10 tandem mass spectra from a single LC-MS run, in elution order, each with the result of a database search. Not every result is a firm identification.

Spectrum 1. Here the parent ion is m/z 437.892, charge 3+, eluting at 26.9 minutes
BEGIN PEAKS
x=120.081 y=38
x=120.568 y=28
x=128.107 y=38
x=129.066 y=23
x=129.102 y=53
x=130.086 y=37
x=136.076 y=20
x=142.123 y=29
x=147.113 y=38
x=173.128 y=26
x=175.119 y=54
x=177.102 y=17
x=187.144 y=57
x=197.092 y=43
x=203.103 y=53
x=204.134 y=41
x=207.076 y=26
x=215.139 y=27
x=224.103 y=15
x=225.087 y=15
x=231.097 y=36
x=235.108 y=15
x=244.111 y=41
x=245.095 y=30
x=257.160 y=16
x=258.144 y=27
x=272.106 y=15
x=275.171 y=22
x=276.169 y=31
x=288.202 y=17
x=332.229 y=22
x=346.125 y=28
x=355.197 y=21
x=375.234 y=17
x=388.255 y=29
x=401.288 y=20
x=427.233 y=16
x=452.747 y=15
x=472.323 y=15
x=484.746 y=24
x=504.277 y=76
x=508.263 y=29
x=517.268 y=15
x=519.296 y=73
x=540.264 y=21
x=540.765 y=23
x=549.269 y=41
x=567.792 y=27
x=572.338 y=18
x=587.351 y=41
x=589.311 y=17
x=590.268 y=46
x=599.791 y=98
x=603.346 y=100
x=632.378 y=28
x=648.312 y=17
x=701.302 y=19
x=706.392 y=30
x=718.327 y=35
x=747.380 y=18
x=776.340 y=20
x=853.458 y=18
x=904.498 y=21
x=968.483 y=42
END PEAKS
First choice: ITEDFNM[+15.9949]LK[+57.0215]K
ID confidence: favoured, 75%
Ion assignments: {"120.081": "imm F", "129.102": "y1-H2O", "130.086": "y1-NH3", "147.113": "y1", "187.144": "a2", "215.139": "b2", "332.229": "y2", "346.125": "internal TED", "427.233": "y6^2", "452.747": "y7-CH4SO^2", "484.746": "y7^2", "517.268": "y8-CH4SO^2", "540.264": "y8-H2O^2", "540.765": "y8-H2O^2 M+1", "549.269": "y8^2", "567.792": "y9-CH4SO^2", "599.791": "y9^2", "706.392": "y5", "853.458": "y6", "968.483": "y7"}

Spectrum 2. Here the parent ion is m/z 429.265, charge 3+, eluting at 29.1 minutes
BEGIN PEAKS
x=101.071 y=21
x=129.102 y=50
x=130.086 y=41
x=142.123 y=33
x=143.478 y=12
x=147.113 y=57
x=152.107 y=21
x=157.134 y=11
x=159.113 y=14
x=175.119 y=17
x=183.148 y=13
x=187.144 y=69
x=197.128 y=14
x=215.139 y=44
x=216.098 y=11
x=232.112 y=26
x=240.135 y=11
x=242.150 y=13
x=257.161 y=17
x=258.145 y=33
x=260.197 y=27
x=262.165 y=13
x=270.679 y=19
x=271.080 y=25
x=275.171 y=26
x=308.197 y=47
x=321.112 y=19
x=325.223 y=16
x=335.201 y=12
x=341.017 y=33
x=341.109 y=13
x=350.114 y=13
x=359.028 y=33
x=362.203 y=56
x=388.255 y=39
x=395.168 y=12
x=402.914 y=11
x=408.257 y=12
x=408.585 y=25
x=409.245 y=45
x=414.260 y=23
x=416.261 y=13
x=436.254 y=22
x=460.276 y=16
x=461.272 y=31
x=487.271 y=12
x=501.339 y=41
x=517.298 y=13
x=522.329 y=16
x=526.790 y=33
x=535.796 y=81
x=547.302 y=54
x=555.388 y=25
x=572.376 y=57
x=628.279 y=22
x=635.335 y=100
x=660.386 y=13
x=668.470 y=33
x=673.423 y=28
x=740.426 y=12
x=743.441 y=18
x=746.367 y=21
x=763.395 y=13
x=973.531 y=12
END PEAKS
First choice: K[+114.0317]KELTALLQK
ID confidence: favoured, 80%
Close rivals: KK[+114.0317]ELTALLQK - outside chance, 10%
Same sequence; the site is what is uncertain.
Ion assignments (best match): {"101.071": "imm Q", "129.102": "y1-H2O", "130.086": "y1-NH3", "147.113": "y1", "215.139": "a1", "257.161": "y2-H2O", "258.145": "y2-NH3", "275.171": "y2", "388.255": "y3", "501.339": "y4", "522.329": "y9^2", "572.376": "y5", "673.423": "y6"}

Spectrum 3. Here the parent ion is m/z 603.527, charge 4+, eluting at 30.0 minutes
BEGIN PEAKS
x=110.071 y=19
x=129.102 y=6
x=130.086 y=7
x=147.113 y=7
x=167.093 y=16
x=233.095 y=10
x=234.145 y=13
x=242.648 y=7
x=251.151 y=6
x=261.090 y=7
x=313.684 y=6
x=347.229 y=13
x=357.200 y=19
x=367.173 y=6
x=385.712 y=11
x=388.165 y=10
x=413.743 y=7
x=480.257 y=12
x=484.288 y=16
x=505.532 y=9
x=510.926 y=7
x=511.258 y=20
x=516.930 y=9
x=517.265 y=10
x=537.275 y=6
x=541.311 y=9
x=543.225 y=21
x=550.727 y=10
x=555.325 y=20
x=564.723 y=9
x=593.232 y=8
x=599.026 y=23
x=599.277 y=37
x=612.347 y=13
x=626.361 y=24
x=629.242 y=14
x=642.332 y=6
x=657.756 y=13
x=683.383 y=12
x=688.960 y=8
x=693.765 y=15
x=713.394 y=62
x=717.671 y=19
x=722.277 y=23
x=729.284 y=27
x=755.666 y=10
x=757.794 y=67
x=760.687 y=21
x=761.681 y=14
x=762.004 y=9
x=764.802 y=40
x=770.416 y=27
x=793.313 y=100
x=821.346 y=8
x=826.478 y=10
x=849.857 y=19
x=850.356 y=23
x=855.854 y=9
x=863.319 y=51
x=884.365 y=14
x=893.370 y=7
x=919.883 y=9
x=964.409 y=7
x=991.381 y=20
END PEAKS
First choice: MEESRDDQHEE[+57.0215]AALSAAHLSK
ID confidence: outside chance, 30%
Close rivals: MEESRDDQHE[+57.0215]EAALSAAHLSK - outside chance, 30%; MEESRDDQH[+57.0215]EEAALSAAHLSK - outside chance, 10%
Same sequence; the site is what is uncertain.
Ion assignments (best match): {"110.071": "imm H", "129.102": "y1-H2O", "130.086": "y1-NH3", "147.113": "y1", "233.095": "a2", "234.145": "y2", "242.648": "y4^2", "251.151": "internal HL", "261.090": "b2", "313.684": "y6^2", "347.229": "y3", "357.200": "y7^2", "367.173": "internal SAAH", "413.743": "y8^2", "484.288": "y4", "505.532": "b12^3", "516.930": "y14^3", "517.265": "y14^3 M+1", "555.325": "y5", "564.723": "b9^2", "599.026": "precursor-H2O^4", "599.277": "precursor-NH3^4", "626.361": "y6", "629.242": "b10^2", "642.332": "y12^2", "688.960": "b18^3", "713.394": "y7", "717.671": "y19^3", "722.277": "b11^2", "755.666": "b20^3", "757.794": "b12^2", "760.687": "y20^3", "793.313": "b13^2", "826.478": "y8", "849.857": "b14^2", "850.356": "b14^2 M+1", "863.319": "b7", "884.365": "b15-H2O^2", "893.370": "b15^2", "919.883": "b16-H2O^2", "964.409": "b17^2", "991.381": "b8"}

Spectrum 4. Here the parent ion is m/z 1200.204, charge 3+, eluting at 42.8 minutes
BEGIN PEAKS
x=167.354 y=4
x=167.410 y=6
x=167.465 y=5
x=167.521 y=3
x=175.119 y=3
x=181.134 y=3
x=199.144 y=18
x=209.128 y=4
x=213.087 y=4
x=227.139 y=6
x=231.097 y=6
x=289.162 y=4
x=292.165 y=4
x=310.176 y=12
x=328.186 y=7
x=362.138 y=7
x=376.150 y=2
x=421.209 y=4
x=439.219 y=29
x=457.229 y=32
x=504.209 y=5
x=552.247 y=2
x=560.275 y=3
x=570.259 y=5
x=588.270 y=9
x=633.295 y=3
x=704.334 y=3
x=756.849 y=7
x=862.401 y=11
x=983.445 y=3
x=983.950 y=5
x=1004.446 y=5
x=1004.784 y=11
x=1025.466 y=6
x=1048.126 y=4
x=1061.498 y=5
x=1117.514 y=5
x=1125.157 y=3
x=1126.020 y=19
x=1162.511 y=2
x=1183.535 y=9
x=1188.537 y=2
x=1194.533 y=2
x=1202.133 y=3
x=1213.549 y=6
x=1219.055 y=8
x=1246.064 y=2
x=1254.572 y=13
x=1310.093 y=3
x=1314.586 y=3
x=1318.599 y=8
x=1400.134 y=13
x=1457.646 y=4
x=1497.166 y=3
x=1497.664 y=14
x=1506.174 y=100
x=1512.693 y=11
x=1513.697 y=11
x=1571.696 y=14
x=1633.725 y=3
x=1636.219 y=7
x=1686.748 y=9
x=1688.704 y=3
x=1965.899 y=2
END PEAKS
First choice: [+42.0106]-ALTEMPDYQAADERPNNQPTTSTYGTANTENR
ID confidence: probable, 85%
Stretches of unproven order: A1-L2, P15-Q18, P19-T20, S22-T23, G25-T26, N28-E30
Ion assignments: {"175.119": "y1", "199.144": "a2", "209.128": "b2-H2O", "213.087": "internal PD", "227.139": "b2", "231.097": "internal TE", "289.162": "y2", "310.176": "b3-H2O", "328.186": "b3", "362.138": "internal TEM", "376.150": "internal PDY", "439.219": "b4-H2O", "457.229": "b4", "504.209": "internal PDYQ", "560.275": "a5", "570.259": "b5-H2O", "588.270": "b5", "633.295": "y5", "704.334": "y6", "756.849": "y14^2", "862.401": "y8", "983.445": "y18^2", "983.950": "y18^2 M+1", "1025.466": "y9", "1061.498": "y19^2", "1117.514": "y20-NH3^2", "1126.020": "y20^2", "1162.511": "b10", "1183.535": "y21^2", "1194.533": "precursor-NH3^3", "1213.549": "y11", "1219.055": "y22^2", "1246.064": "y23-NH3^2", "1254.572": "y23^2", "1310.093": "y24-NH3^2", "1314.586": "y12", "1318.599": "y24^2", "1400.134": "y25^2", "1457.646": "y26^2", "1497.166": "y27-H2O^2", "1497.664": "y27-NH3^2", "1506.174": "y27^2", "1512.693": "y14", "1513.697": "y14 M+1", "1571.696": "y28^2", "1633.725": "b14", "1636.219": "y29^2", "1686.748": "y30^2", "1965.899": "y18"}

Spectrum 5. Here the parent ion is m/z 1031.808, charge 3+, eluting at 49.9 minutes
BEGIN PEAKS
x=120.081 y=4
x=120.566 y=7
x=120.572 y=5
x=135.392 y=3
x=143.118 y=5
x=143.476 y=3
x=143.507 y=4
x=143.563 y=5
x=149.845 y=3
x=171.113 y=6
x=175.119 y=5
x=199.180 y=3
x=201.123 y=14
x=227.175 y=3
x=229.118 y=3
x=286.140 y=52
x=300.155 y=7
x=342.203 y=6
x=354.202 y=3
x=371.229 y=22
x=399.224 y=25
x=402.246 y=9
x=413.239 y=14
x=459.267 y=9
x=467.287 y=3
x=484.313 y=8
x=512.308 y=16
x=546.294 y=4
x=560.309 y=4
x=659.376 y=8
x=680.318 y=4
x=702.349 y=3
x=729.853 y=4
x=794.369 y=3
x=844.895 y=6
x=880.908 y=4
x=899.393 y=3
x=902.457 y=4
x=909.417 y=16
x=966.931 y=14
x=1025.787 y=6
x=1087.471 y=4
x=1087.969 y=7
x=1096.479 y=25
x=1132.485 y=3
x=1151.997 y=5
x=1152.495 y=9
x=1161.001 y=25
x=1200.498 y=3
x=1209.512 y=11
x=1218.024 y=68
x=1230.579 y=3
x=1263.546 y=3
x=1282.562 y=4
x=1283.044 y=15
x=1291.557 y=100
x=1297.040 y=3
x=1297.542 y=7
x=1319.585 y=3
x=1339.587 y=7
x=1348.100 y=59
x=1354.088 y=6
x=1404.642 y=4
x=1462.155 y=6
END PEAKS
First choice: VADILFNEQMDETEVEERNEQD[+57.0215]VQR
ID confidence: uncertain, 60%
Ion assignments: {"120.081": "imm F", "143.118": "a2", "171.113": "b2", "175.119": "y1", "199.180": "internal IL-CO", "201.123": "internal DI-CO", "227.175": "internal IL", "229.118": "internal DI", "286.140": "b3", "300.155": "internal ADI", "342.203": "internal DIL", "371.229": "a4", "399.224": "b4", "402.246": "y3", "413.239": "internal ADIL", "484.313": "a5", "512.308": "b5", "659.376": "b6", "680.318": "y10^2", "702.349": "y5", "729.853": "y11^2", "794.369": "y12^2", "844.895": "y13^2", "902.457": "b8", "909.417": "y14^2", "966.931": "y15^2", "1087.471": "y17-H2O^2", "1087.969": "y17-NH3^2", "1096.479": "y17^2", "1151.997": "y18-H2O^2", "1152.495": "y18-NH3^2", "1161.001": "y18^2", "1209.512": "y19-NH3^2", "1218.024": "y19^2", "1230.579": "y9", "1282.562": "y20-H2O^2", "1283.044": "y20-NH3^2", "1291.557": "y20^2", "1339.587": "y21-NH3^2", "1348.100": "y21^2", "1404.642": "y22^2", "1462.155": "y23^2"}

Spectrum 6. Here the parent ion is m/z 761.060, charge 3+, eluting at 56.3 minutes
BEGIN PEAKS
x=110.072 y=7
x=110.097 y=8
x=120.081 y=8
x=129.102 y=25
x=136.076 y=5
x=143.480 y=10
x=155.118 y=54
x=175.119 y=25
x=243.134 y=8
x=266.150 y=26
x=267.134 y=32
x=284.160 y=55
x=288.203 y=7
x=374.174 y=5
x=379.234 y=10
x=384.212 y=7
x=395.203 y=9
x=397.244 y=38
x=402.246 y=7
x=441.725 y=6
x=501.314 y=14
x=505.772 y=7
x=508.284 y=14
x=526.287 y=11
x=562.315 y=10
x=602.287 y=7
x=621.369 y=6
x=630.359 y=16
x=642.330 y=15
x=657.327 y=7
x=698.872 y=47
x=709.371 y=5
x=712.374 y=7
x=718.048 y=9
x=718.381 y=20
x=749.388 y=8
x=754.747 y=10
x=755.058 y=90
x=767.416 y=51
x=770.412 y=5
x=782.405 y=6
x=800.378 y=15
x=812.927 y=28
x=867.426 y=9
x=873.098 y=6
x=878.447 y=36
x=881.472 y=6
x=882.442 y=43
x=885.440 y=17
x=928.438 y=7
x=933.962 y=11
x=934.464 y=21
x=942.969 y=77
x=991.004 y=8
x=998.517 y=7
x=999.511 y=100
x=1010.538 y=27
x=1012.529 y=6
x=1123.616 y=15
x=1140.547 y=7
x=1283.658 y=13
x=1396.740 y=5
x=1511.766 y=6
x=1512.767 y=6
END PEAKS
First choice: [+26.0157]-EKIEMLDLC[+57.0215]LKDHEVNIR
ID confidence: probable, 90%
Stretches of unproven order: none
Ion assignments: {"110.072": "imm H", "175.119": "y1", "243.134": "internal IE", "266.150": "b2-H2O", "267.134": "b2-NH3", "284.160": "b2", "288.203": "y2", "374.174": "internal IEM", "379.234": "b3-H2O", "384.212": "y6^2", "397.244": "b3", "402.246": "y3", "441.725": "y7^2", "501.314": "y4", "505.772": "y8^2", "526.287": "b4", "562.315": "y9^2", "630.359": "y5", "642.330": "y10^2", "657.327": "b5", "698.872": "y11^2", "709.371": "y17^3", "755.058": "precursor-H2O^3", "767.416": "y6", "770.412": "b6", "812.927": "y13^2", "867.426": "b7-H2O", "878.447": "y14^2", "882.442": "y7", "885.440": "b7", "933.962": "y15-H2O^2", "934.464": "y15-NH3^2", "942.969": "y15^2", "991.004": "y16-NH3^2", "998.517": "b8", "999.511": "y16^2", "1010.538": "y8", "1123.616": "y9", "1140.547": "b9-H2O", "1283.658": "y10", "1396.740": "y11", "1511.766": "y12", "1512.767": "y12 M+1"}

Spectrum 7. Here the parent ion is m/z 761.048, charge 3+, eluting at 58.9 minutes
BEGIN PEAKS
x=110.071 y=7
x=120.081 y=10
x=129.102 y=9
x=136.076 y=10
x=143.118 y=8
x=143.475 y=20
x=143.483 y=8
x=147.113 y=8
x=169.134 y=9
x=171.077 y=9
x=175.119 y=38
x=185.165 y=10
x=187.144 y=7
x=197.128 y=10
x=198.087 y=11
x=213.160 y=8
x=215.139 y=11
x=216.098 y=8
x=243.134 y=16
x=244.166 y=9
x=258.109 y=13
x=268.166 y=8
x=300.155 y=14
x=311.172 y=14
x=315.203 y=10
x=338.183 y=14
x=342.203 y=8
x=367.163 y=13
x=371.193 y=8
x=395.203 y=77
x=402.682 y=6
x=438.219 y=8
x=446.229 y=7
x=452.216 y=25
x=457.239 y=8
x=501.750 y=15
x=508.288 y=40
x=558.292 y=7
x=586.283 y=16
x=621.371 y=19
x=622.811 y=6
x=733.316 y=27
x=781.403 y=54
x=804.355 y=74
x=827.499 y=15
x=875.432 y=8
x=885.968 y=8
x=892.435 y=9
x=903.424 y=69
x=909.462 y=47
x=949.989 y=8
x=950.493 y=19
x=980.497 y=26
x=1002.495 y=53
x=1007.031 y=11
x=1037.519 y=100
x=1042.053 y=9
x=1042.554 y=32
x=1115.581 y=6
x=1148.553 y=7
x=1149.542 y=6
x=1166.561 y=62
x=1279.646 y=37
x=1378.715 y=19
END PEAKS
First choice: no reliable match

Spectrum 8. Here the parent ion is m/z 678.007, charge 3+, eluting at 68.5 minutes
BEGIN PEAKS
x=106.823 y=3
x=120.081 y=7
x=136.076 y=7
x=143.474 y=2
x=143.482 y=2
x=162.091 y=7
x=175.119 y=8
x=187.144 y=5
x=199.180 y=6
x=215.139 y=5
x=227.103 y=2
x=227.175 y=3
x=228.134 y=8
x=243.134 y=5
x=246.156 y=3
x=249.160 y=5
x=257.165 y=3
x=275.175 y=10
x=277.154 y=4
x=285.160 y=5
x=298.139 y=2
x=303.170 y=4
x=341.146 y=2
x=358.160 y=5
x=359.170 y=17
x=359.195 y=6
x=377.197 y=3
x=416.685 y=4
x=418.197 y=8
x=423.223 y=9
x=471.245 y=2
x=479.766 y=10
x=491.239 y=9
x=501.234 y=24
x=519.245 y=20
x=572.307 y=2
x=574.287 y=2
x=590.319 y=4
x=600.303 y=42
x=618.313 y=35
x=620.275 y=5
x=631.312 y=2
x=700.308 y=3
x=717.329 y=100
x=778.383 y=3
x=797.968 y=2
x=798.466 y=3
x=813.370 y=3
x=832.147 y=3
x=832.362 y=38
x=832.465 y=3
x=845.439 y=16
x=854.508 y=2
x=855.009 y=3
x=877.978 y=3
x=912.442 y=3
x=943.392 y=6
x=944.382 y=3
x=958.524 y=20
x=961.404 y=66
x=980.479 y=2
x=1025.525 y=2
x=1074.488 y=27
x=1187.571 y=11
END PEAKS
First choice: [+42.0106]-FLDTVVQLLEDPENMAR
ID confidence: probable, 85%
Stretches of unproven order: F1-L2, V6-Q7, P12-E13
Ion assignments: {"120.081": "imm F", "162.091": "a1", "175.119": "y1", "199.180": "internal LL-CO", "215.139": "internal LE-CO", "227.103": "internal PE", "227.175": "internal LL", "228.134": "internal VQ", "243.134": "internal LE", "246.156": "y2", "275.175": "a2", "285.160": "b2-H2O", "303.170": "b2", "341.146": "internal PEN", "358.160": "internal LED", "359.170": "y6^2", "377.197": "y3", "416.685": "y7^2", "418.197": "b3", "471.245": "internal LLED", "491.239": "y4", "501.234": "b4-H2O", "519.245": "b4", "590.319": "a5", "600.303": "b5-H2O", "618.313": "b5", "700.308": "y6-NH3", "717.329": "y6", "832.362": "y7", "845.439": "b7", "943.392": "y8-H2O", "944.382": "y8-NH3", "958.524": "b8", "961.404": "y8", "1074.488": "y9", "1187.571": "y10"}

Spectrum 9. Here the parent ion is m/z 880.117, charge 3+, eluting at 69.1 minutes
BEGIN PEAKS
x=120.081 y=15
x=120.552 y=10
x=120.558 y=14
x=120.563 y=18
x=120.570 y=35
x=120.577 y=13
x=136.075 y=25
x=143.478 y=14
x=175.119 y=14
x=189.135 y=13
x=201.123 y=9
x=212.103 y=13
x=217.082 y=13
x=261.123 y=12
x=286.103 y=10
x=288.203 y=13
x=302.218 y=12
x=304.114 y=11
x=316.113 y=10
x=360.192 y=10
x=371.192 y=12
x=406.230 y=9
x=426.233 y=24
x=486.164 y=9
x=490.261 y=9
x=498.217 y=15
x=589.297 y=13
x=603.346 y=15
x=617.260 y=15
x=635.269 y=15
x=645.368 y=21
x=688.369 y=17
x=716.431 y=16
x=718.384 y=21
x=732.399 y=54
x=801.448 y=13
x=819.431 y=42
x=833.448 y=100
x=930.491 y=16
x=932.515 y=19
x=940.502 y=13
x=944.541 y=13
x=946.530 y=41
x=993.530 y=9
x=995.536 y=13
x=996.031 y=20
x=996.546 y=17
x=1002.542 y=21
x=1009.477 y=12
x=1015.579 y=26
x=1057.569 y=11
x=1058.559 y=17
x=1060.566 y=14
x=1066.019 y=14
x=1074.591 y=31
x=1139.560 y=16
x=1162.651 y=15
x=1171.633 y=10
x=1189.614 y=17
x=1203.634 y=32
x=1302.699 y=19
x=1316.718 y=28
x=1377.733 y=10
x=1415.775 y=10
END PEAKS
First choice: TDSLSMPSIQYVLEQLTSNQTLR[+14.0157]
ID confidence: probable, 85%
Stretches of unproven order: T1-D2, L4-M6, P7-Y11, N19-T21
Ion assignments: {"136.075": "imm Y", "189.135": "y1", "201.123": "internal SL", "217.082": "b2", "286.103": "b3-H2O", "302.218": "y2", "304.114": "b3", "371.192": "internal LEQ", "426.233": "internal PSIQ", "589.297": "internal PSIQY", "617.260": "b6-H2O", "635.269": "b6", "645.368": "y5", "688.369": "internal PSIQYV", "732.399": "y6", "833.448": "y7", "946.530": "y8", "993.530": "y17-H2O^2", "1002.542": "y17^2", "1057.569": "y9-NH3", "1074.591": "y9", "1203.634": "y10", "1316.718": "y11", "1415.775": "y12"}

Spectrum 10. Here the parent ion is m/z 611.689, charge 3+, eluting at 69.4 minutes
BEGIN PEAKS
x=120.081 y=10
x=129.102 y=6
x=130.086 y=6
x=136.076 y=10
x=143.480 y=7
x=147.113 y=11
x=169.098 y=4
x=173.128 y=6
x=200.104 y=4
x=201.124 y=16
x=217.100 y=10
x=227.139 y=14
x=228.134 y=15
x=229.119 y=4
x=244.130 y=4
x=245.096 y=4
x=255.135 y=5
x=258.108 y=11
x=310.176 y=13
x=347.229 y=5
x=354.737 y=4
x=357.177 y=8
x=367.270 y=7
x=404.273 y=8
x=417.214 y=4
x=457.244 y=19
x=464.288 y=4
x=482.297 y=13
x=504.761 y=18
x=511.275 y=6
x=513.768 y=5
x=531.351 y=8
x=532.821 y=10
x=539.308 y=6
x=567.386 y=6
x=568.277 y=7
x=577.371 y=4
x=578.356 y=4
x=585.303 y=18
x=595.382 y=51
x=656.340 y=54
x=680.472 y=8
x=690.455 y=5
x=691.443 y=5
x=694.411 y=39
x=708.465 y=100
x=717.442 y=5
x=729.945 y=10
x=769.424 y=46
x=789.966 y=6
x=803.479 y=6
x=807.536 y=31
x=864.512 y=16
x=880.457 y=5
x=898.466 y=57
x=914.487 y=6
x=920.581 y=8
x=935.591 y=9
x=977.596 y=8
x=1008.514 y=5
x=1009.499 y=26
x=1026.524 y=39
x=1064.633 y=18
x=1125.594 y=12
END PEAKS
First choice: [+26.0157]-KVIDLIVQELAQFYK
ID confidence: favoured, 75%
Ion assignments: {"120.081": "imm F", "129.102": "y1-H2O", "130.086": "y1-NH3", "136.076": "imm Y", "147.113": "y1", "200.104": "internal AQ", "201.124": "internal ID-CO", "228.134": "internal VQ", "229.119": "internal ID", "258.108": "internal QE", "310.176": "y2", "354.737": "b6^2", "357.177": "internal VQE", "367.270": "b3", "404.273": "b7^2", "457.244": "y3", "464.288": "b4-H2O", "482.297": "b4", "504.761": "y8-H2O^2", "513.768": "y8^2", "532.821": "b9^2", "567.386": "a5", "568.277": "y4-NH3", "577.371": "b5-H2O", "578.356": "b5-NH3", "585.303": "y4", "595.382": "b5", "656.340": "y5", "680.472": "a6", "690.455": "b6-H2O", "691.443": "b6-NH3", "708.465": "b6", "769.424": "y6", "807.536": "b7", "880.457": "y7-H2O", "898.466": "y7", "935.591": "b8", "1008.514": "y8-H2O", "1009.499": "y8-NH3", "1026.524": "y8", "1064.633": "b9", "1125.594": "y9"}

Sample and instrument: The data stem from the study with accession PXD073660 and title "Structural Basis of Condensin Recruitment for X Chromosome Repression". The sample was taken from Caenorhabditis elegans. Recorded for this sample: treatment: BS3 cross-linking; dose: 0.5 mM BS3; extract: in-gel trypsin digest of cross-linked bands. Protein cleavage by trypsin. The spectra were recorded on Orbitrap Ascend.